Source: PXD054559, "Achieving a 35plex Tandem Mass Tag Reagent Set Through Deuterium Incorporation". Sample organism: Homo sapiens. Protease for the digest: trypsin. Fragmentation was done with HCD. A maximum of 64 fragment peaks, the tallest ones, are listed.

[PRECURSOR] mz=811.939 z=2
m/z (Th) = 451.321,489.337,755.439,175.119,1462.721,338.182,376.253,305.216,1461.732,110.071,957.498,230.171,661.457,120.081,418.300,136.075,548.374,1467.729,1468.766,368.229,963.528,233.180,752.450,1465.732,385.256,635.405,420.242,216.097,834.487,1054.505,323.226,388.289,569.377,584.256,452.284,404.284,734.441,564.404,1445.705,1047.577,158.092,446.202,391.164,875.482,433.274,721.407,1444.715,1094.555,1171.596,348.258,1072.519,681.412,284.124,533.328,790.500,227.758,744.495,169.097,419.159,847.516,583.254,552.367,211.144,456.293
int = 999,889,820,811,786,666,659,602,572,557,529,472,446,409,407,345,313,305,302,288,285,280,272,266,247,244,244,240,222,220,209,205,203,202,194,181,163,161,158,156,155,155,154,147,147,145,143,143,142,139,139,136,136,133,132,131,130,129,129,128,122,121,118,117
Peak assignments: 120.08 (imm(F)), 158.09 (y1-NH3), 175.12 (y1), 305.22 (whole tag), 368.23 (y3-NH3), 385.26 (y3), 452.28 (b1), 456.29 (y4), 569.38 (y5), 755.44 (y7), 957.50 (y9), 1054.51 (b7), 1072.52 (y10), 1171.60 (y11)
Top candidate: [+304.2071]-FVDSDGELAPLR (prob. 0.99)
Mods: a TMTpro tag on the N-terminus | Elemental formula: C66[13C]7H116N16[15N]2O23 | Bonds covered: 8 of 11 | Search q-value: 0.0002 | Protein: Cartilage intermediate layer protein 2 (CILP2, Q8IUL8) | Position in protein: 627-638 | Precursor neutral mass: 1621.863 Da